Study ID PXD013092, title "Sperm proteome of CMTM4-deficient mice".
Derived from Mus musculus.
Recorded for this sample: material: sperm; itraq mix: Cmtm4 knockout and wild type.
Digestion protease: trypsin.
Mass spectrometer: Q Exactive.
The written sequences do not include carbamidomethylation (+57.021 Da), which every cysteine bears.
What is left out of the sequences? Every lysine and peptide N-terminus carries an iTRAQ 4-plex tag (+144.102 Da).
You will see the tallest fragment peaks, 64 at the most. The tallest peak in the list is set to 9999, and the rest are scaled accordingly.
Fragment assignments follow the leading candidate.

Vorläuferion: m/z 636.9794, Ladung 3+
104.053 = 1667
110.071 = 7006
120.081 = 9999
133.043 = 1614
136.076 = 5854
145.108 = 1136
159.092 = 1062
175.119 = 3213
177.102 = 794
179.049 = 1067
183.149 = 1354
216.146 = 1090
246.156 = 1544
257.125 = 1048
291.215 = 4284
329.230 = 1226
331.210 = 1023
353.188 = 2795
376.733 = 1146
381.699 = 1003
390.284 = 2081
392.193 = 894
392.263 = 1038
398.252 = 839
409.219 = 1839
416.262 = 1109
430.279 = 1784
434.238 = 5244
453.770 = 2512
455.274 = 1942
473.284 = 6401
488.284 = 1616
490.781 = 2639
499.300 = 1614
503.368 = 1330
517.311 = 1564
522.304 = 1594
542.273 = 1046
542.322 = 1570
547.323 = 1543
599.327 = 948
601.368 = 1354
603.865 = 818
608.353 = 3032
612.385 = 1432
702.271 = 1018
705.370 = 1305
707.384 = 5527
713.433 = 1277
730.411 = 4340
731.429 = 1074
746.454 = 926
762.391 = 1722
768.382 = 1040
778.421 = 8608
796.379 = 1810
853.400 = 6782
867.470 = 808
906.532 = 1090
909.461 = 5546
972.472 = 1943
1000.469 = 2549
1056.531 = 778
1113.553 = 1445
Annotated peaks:
175.12 → y1
246.16 → y2
409.22 → y3
522.30 → y4
707.38 → y6
778.42 → y7
909.46 → y8
1056.53 → y9
1113.55 → y10
216.15 → b1
329.23 → b2
416.26 → b3
473.28 → b4
796.38 → b6
853.40 → b7
1000.47 → b8
392.19 → y3-NH3
398.25 → b3-H2O
455.27 → b4-H2O
768.38 → a6
972.47 → a8
257.13 → internal-AAN
104.05 → imm M
120.08 → imm F
133.04 → imm C(cam)
136.08 → imm Y
145.11 → tag ion
Likeliest peptide: ALSGYCGFMAANLYAR [very strong]
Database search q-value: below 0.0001 | Protein match: Coatomer subunit beta (Copb1, Q9JIF7) | Protein positions: 883-898 | Taxon: Mus musculus